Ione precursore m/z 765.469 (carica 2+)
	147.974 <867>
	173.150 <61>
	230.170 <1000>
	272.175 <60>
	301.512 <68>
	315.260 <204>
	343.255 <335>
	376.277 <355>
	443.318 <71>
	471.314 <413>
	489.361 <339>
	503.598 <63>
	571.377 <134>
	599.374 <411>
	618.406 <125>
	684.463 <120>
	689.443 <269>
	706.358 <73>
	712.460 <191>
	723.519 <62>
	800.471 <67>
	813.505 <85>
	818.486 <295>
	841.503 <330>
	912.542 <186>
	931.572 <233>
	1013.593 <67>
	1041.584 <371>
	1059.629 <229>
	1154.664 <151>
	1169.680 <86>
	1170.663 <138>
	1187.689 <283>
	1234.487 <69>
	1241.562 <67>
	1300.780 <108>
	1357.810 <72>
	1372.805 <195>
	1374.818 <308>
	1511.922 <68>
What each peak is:
  230.17 whole tag
  315.26 a1
  343.26 b1
  376.28 y1
  443.32 a2
  471.31 b2
  489.36 y2
  571.38 a3
  599.37 b3
  618.41 y3
  684.46 a4
  689.44 y4
  712.46 b4
  800.47 y5-H2O
  813.51 a5
  818.49 y5
  841.50 b5
  912.54 b6
  931.57 y6
  1013.59 a7
  1041.58 b7
  1059.63 y7
  1154.66 b8
  1169.68 y8-H2O
  1170.66 y8-NH3
  1187.69 y8
Interpretation: (tmt)-LQQIEAELK(tmt)
Match confidence: 99%
Alternative assignments: none close
Modified residues: a TMT 6/10/11-plex tag on the N-terminus and a TMT 6/10/11-plex tag on K9; Molecular formula: C63[13C]8H122N14[15N]2O20; Calculated mass: 1528.9230 Da; Bonds covered: 8 of 8; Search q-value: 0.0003

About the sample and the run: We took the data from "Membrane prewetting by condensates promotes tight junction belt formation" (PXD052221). This one is from Canis lupus familiaris. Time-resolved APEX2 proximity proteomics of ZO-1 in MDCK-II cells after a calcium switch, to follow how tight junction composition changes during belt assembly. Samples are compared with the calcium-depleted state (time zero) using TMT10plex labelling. Sample details: strain: MDCK-II. Digestion: trypsin. Note that the instrument was Orbitrap Fusion Lumos.